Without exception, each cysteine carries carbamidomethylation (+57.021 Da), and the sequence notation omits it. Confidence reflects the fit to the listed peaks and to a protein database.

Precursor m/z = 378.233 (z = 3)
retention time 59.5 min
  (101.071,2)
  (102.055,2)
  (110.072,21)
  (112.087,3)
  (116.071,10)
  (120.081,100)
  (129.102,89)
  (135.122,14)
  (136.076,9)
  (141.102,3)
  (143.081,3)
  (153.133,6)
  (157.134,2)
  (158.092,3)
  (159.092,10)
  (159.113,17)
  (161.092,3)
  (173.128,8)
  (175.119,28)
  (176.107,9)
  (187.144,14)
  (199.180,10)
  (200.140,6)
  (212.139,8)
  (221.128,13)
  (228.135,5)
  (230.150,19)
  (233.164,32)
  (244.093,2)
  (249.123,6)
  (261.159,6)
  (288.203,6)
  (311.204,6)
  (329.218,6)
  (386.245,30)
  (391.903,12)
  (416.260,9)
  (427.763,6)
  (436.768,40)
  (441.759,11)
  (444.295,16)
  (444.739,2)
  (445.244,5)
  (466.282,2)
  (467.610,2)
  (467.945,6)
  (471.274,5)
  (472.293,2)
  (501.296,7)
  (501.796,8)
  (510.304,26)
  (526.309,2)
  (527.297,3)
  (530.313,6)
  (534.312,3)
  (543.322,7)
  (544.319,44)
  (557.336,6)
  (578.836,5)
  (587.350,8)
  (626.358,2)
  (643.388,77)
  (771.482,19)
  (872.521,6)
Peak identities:
m/z 101.071: immonium Q
m/z 112.087: immonium R-NH3
m/z 120.081: immonium F
m/z 158.092: y1-NH3
m/z 175.119: y1
m/z 200.140: internal VQ-CO
m/z 212.139: internal TK-H2O
m/z 221.128: internal FT-CO
m/z 228.135: internal VQ
m/z 230.150: internal TK
m/z 233.164: a2
m/z 249.123: internal FT
m/z 261.159: b2
m/z 288.203: y2
m/z 329.218: internal TKV
m/z 386.245: y6++
m/z 416.260: y3
m/z 427.763: y7-H2O++
m/z 436.768: y7++
m/z 471.274: b8-NH3++
m/z 472.293: b4-H2O
m/z 501.296: y8-H2O++
m/z 501.796: y8-H2O++ isotope
m/z 510.304: y8++
m/z 526.309: y4-H2O
m/z 527.297: y4-NH3
m/z 544.319: y4
m/z 626.358: y5-NH3
m/z 643.388: y5
m/z 771.482: y6
Candidate: LFTKVQQIR (0.99)
Mods: none
Chemical formula: C52H89N15O13
Calculated mass: 1131.6764 Da
Intensity explained: 61%
Organism: Homo sapiens
Order not shown by the fragments: none

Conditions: Organism: Homo sapiens. Protein cleavage by trypsin. The fragments were produced by HCD.